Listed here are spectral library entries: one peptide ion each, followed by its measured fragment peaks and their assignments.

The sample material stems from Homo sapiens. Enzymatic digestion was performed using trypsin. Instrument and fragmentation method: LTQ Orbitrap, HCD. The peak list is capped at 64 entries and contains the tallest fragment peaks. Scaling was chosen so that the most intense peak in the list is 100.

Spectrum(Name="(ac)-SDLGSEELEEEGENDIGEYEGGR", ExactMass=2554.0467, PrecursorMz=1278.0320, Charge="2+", peak_mz=[133.061, 136.075, 138.054, 173.509, 175.118, 186.075, 187.071, 204.086, 217.081, 227.066, 230.077, 232.139, 241.081, 243.133, 244.092, 245.076, 258.108, 259.092, 285.746, 289.161, 301.114, 330.165, 343.162, 346.123, 358.160, 366.137, 372.175, 376.145, 397.172, 400.189, 403.143, 415.181, 418.203, 426.197, 426.288, 426.319, 459.238, 484.203, 502.212, 572.322, 581.266, 613.243, 631.258, 633.248, 655.362, 673.367, 710.310, 711.310, 742.288, 758.456, 760.299, 767.331, 768.451, 786.457, 873.382, 880.412, 928.834, 972.530, 995.440, 1109.483, 1239.520, 1295.552, 1296.548, 1424.585], intensity=[8, 6, 20, 71, 11, 9, 20, 18, 7, 32, 17, 8, 11, 9, 30, 6, 19, 20, 6, 70, 6, 18, 6, 11, 61, 8, 8, 8, 9, 6, 16, 78, 9, 34, 16, 10, 8, 30, 19, 17, 53, 47, 19, 7, 19, 38, 8, 8, 19, 7, 21, 100, 8, 37, 7, 60, 6, 23, 10, 24, 9, 36, 44, 10], ann=["", "imm Y", "", "", "y(1)", "", "int. EG", "", "a(2)", "b(2)-18", "int. ND", "y(2)", "int. EE-18", "int. EL", "int. EN", "b(2)", "", "int. EE", "", "y(3)", "int. GEN", "a(3)", "int. NDI", "int. SEE", "b(3)", "", "int. EEL", "", "b(4)-18", "y(4)-18", "int. GSEE", "b(4)", "y(4)", "", "", "", "", "b(5)-18", "b(5)", "", "y(5)", "b(6)-18", "b(6)", "", "", "", "y(6)", "", "b(7)-18", "", "b(7)", "y(7)", "", "", "b(8)", "y(8)", "", "", "y(9)", "y(10)", "", "y(12)", "y(12) iso1", "y(13)"])
Conf.: 99%

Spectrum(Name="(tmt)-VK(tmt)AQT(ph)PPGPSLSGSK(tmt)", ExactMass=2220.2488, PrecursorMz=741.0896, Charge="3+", peak_mz=[149.044, 167.055, 173.506, 213.086, 230.170, 281.050, 299.062, 301.243, 329.238, 343.751, 359.028, 376.275, 379.270, 399.150, 415.036, 429.301, 443.299, 463.304, 471.826, 476.309, 479.825, 484.316, 484.817, 493.824, 511.348, 519.347, 520.328, 529.804, 533.343, 569.326, 578.331, 604.274, 607.361, 610.381, 619.386, 640.395, 675.311, 686.495, 689.344, 702.423, 702.756, 708.430, 714.433, 718.913, 719.412, 720.443, 721.046, 735.085, 807.479, 811.505, 814.510, 885.589, 904.530, 935.499, 961.549, 967.624, 968.627, 975.066, 983.582, 986.643, 998.532, 1058.601, 1137.644, 1155.655], intensity=[3, 3, 4, 2, 13, 3, 10, 2, 2, 3, 7, 5, 4, 2, 2, 7, 9, 3, 2, 2, 2, 7, 100, 7, 2, 7, 9, 6, 10, 3, 39, 5, 15, 6, 2, 2, 8, 3, 2, 6, 9, 34, 13, 4, 4, 4, 2, 2, 3, 4, 3, 6, 10, 2, 13, 2, 27, 3, 4, 4, 2, 16, 2, 28], ann=["", "", "", "", "whole tag", "", "", "a(1)", "b(1)", "b(2)(2+)", "", "y(1)", "b(3)(2+)", "", "", "int. K(tmt)A", "b(4)(2+)", "y(2)", "", "", "", "", "b(5)-98(2+)", "", "", "", "y(3)", "y(9)(2+)", "b(6)-98(2+)", "y(10)-18(2+)", "y(10)(2+)", "", "y(4)", "b(8)-98(2+)", "", "", "", "b(2)", "", "", "", "parent-98(3+)", "", "", "", "y(5)", "", "parent-18(3+)", "y(6)", "", "", "b(4)", "y(7)", "", "y(8)", "", "b(5)-98", "", "", "", "", "y(9)", "y(10)-18", "y(10)"])
Conf.: 99%